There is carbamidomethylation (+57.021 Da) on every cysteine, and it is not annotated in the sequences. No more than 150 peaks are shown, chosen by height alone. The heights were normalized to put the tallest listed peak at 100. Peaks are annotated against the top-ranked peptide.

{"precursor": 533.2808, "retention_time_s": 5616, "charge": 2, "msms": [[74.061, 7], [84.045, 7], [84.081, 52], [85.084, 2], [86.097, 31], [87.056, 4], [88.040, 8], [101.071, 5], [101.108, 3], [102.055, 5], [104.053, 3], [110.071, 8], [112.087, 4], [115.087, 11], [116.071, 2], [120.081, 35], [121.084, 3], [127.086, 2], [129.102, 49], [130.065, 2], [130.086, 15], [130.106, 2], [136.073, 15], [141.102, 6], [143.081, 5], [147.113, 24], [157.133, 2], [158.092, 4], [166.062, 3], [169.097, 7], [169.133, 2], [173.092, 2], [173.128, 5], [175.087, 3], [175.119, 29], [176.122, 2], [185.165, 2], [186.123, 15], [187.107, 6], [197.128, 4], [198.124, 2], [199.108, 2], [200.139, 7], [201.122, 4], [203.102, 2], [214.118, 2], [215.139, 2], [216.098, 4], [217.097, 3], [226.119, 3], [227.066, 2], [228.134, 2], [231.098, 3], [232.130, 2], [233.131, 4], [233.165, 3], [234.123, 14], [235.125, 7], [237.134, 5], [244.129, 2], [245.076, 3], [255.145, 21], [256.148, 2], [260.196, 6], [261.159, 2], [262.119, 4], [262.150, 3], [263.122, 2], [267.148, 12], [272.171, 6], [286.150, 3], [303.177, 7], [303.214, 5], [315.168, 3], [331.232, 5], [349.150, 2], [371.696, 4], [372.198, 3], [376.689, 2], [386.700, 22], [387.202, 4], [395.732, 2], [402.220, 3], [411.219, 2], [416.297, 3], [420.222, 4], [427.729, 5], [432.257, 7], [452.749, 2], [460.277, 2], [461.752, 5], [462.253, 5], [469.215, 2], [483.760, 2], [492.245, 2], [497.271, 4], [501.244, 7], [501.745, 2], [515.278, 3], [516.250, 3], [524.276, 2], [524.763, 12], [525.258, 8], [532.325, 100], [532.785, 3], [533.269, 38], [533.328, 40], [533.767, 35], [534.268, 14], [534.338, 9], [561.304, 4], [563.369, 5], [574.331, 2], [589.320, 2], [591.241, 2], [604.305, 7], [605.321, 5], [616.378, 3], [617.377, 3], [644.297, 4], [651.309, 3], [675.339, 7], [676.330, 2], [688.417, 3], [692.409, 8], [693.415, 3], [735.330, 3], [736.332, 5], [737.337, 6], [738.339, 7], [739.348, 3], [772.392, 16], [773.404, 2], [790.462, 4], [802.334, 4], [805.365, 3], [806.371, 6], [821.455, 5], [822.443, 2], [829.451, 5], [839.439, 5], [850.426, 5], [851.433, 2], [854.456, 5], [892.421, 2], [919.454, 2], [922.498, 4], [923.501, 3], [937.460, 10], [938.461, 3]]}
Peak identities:
immonium E-H2O: 84.045
immonium K-NH3: 84.081
immonium K-NH3 13C: 85.084
immonium L/I: 86.097
immonium N: 87.056
a1: 101.108
immonium E: 102.055
immonium F: 120.081
immonium F 13C: 121.084
y1-H2O: 129.102
y1-NH3: 130.086
y1-H2O 13C: 130.106
y1: 147.113
b2-H2O: 198.124
b2-NH3: 199.108
y2: 260.196
y3: 331.232
int. SNF: 349.150
y4: 460.277
precursor-H2O²⁺: 524.276
precursor-NH3²⁺: 524.763
y5: 589.320
b6: 735.330
b7: 806.371
y7: 850.426
y7 13C: 851.433
b8: 919.454
y8: 937.460
y8 13C: 938.461
What it could be:
  KSNFEEALK (prob. 99%)
Elemental formula: C47H76N12O16
Precursor error: -3.0 ppm
Matched intensity: 27%
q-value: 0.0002
Protein: Protein disulfide-isomerase (p4hb, A0A0R4IPV5)
Protein positions: 29-37
Protein's organism: Danio rerio
Order taken from the database: N3-F4
Another precursor seems to contribute: FFPAGDERK, charge 2, m/z 533.77; its peaks: y2 303.214, y3 432.257, y5 604.305, y6 675.339, y7 772.392

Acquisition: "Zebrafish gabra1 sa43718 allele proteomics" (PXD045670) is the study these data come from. Species sampled: Danio rerio. enzyme=trypsin. MS/MS acquired on Q Exactive.